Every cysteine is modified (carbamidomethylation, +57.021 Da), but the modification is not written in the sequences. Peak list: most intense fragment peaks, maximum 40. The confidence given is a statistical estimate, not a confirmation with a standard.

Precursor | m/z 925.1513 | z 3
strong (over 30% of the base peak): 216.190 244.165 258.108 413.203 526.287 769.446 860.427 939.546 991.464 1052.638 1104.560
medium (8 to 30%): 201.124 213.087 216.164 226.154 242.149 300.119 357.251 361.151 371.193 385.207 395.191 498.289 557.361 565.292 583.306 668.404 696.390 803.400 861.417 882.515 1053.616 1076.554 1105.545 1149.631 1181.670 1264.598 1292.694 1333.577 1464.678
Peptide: IRGM[+15.9949]ESLGMICSLQELGLPDSIIPK
P(correct): 99%
Alternatives: n/a
Formula: C119H205N31O38S3 | Theoretical neutral mass: 2772.4224 Da | Matched intensity: 77% | Cleavages seen: 14 of 24 | Protein's organism: Streptococcus mutans | Measured neutral mass: 2772.432 Da
Assigned peaks:
y7: 769.45
y2: 244.17
y9: 939.55
b9: 991.46
int LPDS: 413.20
b10: 1104.56
b8: 860.43
int QE: 258.11
y10: 1052.64
int PDSII: 526.29
b13: 1464.68
y11: 1181.67
b11: 1264.60
y3: 357.25
int LQE: 371.19
int PDS: 300.12
a10: 1076.55
y12-NH3: 1292.69
b7: 803.40
int ICS: 361.15
b15++: 861.42
int PD: 213.09
y2-H2O: 226.15
int LQ: 242.15
y8: 882.52
y5: 557.36
int SL: 201.12

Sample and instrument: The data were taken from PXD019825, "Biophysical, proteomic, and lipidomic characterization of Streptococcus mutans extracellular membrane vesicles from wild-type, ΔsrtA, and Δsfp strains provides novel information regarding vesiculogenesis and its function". The sample was prepared from Streptococcus mutans serotype C. Sample details: material: cytoplasmic membrane; medium: Terleckyj defined medium; genotype: sfp deletion. The protein sample was treated with trypsin for digestion. Spectrometer: Q Exactive HF.